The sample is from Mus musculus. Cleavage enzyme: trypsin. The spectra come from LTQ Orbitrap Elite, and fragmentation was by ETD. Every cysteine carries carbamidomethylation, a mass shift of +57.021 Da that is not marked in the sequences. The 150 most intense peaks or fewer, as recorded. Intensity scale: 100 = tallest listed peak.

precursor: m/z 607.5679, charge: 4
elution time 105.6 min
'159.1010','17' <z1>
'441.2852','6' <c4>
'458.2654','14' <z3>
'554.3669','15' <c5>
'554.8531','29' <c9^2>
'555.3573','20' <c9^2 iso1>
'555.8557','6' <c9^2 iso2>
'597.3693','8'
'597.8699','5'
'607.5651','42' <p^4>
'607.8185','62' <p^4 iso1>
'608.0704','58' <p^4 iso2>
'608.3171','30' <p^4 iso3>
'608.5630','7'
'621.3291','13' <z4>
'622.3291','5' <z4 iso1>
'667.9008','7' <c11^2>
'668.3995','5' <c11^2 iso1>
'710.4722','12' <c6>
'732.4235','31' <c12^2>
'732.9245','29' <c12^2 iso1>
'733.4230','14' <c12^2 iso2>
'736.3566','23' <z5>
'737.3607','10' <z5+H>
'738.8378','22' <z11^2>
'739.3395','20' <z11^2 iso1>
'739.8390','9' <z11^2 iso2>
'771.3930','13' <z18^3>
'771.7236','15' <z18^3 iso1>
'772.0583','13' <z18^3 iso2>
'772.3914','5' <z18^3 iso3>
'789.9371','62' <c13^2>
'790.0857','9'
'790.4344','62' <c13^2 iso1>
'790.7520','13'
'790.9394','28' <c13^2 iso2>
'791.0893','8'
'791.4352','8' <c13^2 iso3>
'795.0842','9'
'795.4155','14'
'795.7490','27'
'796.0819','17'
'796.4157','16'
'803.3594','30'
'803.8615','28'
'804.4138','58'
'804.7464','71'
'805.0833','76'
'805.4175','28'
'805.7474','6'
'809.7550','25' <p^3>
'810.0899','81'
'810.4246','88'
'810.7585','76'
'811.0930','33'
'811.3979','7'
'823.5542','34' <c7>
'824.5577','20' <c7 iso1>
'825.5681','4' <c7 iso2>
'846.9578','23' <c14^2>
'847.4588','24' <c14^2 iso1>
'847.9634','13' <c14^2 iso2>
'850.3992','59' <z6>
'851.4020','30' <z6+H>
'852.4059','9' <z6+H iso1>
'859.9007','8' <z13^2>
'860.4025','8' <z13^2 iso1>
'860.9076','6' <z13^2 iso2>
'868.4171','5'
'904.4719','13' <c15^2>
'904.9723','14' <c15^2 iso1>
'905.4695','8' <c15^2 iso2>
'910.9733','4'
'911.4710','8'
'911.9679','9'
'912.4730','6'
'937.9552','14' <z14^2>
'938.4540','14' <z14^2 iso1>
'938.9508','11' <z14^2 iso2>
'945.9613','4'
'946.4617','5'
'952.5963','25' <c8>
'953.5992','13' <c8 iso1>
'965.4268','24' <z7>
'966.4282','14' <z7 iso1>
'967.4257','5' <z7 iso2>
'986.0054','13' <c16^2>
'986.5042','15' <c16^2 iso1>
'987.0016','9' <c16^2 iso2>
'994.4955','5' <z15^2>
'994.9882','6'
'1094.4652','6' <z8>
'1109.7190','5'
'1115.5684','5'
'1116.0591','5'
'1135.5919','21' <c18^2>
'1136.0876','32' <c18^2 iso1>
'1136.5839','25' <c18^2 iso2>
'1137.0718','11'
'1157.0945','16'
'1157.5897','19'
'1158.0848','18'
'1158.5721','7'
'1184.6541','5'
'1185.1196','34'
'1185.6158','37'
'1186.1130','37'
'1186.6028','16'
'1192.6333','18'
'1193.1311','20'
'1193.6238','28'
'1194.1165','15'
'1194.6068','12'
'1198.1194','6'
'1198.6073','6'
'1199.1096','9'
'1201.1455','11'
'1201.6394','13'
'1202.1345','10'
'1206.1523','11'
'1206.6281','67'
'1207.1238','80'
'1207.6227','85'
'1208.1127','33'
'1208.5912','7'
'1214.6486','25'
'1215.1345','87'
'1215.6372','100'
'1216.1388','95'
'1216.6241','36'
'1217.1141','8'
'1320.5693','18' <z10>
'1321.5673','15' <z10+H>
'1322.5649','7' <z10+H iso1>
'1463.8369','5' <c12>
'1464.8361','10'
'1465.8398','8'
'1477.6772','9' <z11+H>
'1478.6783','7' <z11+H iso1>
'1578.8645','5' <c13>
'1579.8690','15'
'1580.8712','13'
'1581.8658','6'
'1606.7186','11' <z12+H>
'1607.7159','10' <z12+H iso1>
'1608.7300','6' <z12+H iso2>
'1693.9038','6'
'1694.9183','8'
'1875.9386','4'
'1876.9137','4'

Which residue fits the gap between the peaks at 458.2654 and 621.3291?
Delta = 163.0637; match: tyrosine (Y) (residue mass 163.0633).

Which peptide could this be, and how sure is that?
VVPQIRIEREPEDNDYLWR
Chance of being right: 99%

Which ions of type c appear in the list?
c4, c5, c6, c7, c8, c9, c11, c12, c13, c14, c15, c16 and c18.

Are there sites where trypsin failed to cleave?
Total missed: 2 (after R6 and R9).

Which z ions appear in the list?
z1, z3, z4, z5, z6, z7, z8, z10, z11, z13, z14, z15 and z18.

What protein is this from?
Anion exchange protein (Slc4a4, E9Q8N8), residues 1068 to 1086.